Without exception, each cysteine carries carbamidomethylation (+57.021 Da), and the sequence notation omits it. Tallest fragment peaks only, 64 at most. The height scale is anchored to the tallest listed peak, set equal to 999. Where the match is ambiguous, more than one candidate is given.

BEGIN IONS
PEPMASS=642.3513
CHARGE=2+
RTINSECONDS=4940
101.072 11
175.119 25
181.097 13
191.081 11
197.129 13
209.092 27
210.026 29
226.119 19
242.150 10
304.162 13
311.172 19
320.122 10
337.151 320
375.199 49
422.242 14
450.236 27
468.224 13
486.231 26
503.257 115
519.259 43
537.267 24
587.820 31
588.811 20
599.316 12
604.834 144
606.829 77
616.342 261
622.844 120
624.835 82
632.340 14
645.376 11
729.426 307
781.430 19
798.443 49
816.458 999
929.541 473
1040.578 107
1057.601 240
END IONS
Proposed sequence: EPQLSLLQAER 99%
Theoretical neutral mass: 1282.6881 Da
Precursor error: -0.1 ppm
Explained intensity: 82%
Bond coverage: 9 of 10
Species: Chlamydomonas reinhardtii
Observed mass: 1282.688 Da
Stretches of unproven order: E1-P2
Identified fragments: 816.458 [y7]; 929.541 [y8]; 337.151 [b3-H2O]; 729.426 [y6]; 616.342 [y5]; 1057.601 [y9]; 503.257 [y4]; 1040.578 [y9-NH3]; 798.443 [y7-H2O]; 375.199 [y3]; 209.092 [b2-H2O]; 450.236 [b4-H2O]; 486.231 [y4-NH3]; 175.119 [y1]; 537.267 [b5-H2O]; 226.119 [PQ internal]; 304.162 [y2]; 599.316 [y5-NH3]; 101.072 [immonium Q]; 242.150 [QL internal]

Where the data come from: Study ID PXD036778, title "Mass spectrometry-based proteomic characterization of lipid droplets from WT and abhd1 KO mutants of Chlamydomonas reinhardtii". Organism of origin: Chlamydomonas reinhardtii. Sample details: material: isolated lipid droplets; treatment: nitrogen starvation; genotype: abhd1-1 knockout. Enzyme: trypsin. Spectra were acquired on Q Exactive HF.